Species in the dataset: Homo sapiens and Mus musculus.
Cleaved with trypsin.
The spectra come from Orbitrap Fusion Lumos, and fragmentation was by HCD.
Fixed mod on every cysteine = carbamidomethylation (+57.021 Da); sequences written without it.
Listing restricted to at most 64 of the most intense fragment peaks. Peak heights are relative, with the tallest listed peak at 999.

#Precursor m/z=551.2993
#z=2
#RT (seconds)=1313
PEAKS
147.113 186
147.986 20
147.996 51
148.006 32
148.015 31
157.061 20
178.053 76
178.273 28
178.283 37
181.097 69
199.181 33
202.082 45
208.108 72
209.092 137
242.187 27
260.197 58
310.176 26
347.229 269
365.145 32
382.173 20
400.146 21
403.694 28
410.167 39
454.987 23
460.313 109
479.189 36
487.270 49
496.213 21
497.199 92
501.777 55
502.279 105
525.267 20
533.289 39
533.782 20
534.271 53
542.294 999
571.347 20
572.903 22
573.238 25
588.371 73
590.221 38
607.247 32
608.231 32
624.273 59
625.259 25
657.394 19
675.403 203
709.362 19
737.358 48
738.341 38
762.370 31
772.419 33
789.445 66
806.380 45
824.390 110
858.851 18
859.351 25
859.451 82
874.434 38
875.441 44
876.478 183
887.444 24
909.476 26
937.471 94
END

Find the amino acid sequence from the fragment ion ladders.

Given a precursor m/z of 551.2993 and a charge of 2+, the neutral mass equals 1100.584 Da.

y ions read from the C-terminal end; the starting point is water plus a proton (19.018):
y1 147.113: +128.095 = K
y2 260.197: +113.084 = L/I
y3 347.229: +87.032 = S
y4 460.313: +113.084 = L/I
y5 588.371: +128.058 = Q
y6 675.403: +87.032 = S
y7 789.445: +114.042 = N
y8 876.478: +87.033 = S
What is left from the last y ion to MH+: 225.11 = a gap that may be P + Q (this step gives no order)

From these steps alone: (225.11 Da)SNSQLSLK. Read L as L or I.

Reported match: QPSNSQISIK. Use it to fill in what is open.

225.11 = QP (calculated 225.111)
The whole peptide comes to 1100.583 Da, against 1100.584 measured.

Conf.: almost certain, 99%
Identified fragments: {"y1": 147.113, "int. SN": 202.082, "b2-H2O": 208.108, "b2-NH3": 209.092, "y2-H2O": 242.187, "y2": 260.197, "y3": 347.229, "b4-NH3": 410.167, "y4": 460.313, "y9++": 487.270, "b5-H2O": 496.213, "b5-NH3": 497.199, "p-H2O++": 542.294, "y5-NH3": 571.347, "y5": 588.371, "b6-H2O": 624.273, "b6-NH3": 625.259, "y6-H2O": 657.394, "y6": 675.403, "b7-H2O": 737.358, "b7-NH3": 738.341, "y7-NH3": 772.419, "y7": 789.445, "b8-H2O": 824.390, "y8-NH3": 859.451, "y8": 876.478, "b9-H2O": 937.471}